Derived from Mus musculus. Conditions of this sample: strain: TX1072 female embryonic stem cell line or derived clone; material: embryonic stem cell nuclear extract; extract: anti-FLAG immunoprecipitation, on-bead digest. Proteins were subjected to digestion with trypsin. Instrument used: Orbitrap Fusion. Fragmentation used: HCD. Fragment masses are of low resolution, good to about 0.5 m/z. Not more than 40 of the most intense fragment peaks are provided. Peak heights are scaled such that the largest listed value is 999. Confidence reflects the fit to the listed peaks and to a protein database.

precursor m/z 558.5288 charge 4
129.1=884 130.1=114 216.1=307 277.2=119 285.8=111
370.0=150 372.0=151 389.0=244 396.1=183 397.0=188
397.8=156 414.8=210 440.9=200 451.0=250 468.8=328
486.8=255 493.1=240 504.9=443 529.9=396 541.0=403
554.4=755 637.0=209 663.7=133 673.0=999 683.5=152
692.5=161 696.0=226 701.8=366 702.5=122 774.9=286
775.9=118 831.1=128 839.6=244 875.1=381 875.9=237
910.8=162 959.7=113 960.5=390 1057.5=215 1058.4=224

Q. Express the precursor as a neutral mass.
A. 2230.086 Da = 4 × (m/z − 1.00728).

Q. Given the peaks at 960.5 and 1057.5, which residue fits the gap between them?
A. The residue matching the gap of 97.0 is proline (P), residue mass 97.1.

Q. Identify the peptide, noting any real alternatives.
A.
  KSPGIAEFESKPSSSEHQGTK	99%

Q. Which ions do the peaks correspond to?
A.
mz,ion
285.8,y5++
960.5,y9
1057.5,y10
396.1,y11+++
774.9,y14++
839.6,y15++
875.1,y16++
673.0,y19+++
216.1,b2
683.5,b7
129.1,y1-H2O
692.5,y13-H2O++
696.0,b20+++ or y20-H2O+++
701.8,y13++ or y20+++

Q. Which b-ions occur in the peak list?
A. b2 and b7.